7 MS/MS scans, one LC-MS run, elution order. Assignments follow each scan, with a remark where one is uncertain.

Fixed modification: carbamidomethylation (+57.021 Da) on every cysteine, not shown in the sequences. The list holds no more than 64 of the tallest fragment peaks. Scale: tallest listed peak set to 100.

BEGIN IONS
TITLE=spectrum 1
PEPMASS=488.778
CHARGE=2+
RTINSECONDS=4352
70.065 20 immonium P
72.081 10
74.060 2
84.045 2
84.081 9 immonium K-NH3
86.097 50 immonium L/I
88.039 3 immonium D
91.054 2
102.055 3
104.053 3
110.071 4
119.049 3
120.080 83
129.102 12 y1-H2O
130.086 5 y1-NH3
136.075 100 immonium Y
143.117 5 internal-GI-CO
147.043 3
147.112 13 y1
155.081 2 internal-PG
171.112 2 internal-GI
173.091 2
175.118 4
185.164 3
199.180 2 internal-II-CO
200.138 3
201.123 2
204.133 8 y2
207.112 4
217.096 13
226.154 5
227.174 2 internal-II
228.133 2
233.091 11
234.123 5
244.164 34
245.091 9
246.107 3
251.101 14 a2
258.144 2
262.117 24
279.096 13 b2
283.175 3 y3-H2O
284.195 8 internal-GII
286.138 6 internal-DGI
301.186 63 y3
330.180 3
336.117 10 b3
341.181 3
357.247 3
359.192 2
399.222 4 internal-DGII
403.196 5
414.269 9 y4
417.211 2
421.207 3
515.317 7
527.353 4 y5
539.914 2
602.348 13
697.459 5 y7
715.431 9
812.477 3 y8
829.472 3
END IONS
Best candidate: YDGIILPGK selected as M+1
Confidence: 0.90
Residues whose order the peaks leave open: none

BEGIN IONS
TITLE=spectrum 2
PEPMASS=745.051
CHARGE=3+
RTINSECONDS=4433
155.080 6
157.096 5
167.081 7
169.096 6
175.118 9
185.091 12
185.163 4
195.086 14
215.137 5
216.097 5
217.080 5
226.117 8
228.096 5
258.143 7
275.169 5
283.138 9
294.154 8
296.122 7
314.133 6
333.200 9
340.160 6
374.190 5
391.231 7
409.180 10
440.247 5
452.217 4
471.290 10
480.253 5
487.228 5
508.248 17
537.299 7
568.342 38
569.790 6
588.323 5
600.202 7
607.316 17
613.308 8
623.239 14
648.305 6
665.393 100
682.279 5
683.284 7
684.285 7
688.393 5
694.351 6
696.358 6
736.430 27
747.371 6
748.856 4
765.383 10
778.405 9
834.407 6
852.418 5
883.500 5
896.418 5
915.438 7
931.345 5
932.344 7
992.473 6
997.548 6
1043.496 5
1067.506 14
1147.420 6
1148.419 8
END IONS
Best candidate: none found

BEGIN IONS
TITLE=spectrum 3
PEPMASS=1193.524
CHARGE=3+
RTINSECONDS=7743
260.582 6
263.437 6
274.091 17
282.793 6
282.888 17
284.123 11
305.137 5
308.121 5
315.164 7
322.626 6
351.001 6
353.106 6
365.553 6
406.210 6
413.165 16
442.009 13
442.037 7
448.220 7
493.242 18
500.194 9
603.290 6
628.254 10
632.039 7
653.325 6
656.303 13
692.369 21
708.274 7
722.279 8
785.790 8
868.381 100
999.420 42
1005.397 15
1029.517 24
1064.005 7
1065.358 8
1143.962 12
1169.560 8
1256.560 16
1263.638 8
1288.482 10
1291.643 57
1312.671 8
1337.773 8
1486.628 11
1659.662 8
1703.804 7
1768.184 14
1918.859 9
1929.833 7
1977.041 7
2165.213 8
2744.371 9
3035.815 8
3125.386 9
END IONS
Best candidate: unknown

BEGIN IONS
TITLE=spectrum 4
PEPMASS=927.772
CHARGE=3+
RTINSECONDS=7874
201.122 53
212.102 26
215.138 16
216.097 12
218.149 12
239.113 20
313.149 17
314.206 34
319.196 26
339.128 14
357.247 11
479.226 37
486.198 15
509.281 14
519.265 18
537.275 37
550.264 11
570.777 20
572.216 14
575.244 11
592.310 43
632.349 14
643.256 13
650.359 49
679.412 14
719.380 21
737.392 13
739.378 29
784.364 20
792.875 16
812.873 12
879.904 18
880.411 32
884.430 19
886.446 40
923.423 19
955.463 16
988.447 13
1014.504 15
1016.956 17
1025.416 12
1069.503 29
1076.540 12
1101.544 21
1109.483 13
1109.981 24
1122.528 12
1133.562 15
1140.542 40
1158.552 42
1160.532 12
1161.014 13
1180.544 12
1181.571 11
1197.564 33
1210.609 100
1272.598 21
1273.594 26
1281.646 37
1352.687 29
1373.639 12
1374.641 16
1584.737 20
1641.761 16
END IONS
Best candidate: no peptide assigned

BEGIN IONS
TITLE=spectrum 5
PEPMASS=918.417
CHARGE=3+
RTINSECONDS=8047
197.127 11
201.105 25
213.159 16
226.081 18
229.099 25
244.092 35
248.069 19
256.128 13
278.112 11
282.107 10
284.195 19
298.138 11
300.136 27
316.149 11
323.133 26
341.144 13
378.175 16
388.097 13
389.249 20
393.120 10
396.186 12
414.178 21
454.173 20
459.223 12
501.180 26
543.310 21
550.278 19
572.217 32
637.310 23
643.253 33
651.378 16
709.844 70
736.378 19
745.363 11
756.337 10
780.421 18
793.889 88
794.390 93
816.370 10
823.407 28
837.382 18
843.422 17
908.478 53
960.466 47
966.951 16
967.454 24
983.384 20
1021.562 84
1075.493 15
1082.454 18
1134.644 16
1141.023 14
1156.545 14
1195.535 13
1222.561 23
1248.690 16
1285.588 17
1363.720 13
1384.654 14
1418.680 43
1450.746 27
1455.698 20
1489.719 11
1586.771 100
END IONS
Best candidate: not identified

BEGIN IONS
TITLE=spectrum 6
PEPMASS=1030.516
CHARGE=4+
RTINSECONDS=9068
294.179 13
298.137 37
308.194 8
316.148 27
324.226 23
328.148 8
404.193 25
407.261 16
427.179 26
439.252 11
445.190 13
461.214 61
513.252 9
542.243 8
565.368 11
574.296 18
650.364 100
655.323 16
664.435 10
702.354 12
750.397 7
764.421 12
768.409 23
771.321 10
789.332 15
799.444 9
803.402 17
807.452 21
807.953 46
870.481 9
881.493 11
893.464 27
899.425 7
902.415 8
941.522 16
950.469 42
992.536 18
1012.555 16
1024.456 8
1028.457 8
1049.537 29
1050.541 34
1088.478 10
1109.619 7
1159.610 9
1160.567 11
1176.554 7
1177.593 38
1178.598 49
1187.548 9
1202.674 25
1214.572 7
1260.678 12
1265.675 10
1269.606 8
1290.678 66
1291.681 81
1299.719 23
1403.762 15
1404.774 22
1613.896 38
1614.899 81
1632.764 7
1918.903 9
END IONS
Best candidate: no confident match

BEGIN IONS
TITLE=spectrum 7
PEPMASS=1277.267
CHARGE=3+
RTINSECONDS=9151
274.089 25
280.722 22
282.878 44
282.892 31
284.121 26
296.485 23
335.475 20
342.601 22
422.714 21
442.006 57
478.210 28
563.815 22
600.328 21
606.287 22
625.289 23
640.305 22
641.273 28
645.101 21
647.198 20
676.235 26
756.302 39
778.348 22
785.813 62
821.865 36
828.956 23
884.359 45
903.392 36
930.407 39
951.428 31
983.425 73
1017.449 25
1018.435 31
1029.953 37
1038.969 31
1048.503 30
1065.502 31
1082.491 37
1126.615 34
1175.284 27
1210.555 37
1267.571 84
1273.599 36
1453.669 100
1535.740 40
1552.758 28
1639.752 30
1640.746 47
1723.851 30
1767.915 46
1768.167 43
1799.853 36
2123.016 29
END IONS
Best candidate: no peptide assigned

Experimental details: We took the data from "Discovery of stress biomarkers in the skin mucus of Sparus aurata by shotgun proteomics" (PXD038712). Organism(s): Sparus aurata. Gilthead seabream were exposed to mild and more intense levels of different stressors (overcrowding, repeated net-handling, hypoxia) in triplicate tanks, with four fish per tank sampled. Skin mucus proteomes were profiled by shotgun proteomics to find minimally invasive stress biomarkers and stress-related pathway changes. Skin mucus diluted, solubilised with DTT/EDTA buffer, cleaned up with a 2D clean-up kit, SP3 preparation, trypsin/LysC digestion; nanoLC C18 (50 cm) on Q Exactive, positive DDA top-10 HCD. Recorded for this sample: material: skin mucus; treatment: hypoxia. The sample was digested using trypsin. Instrument used: Q Exactive.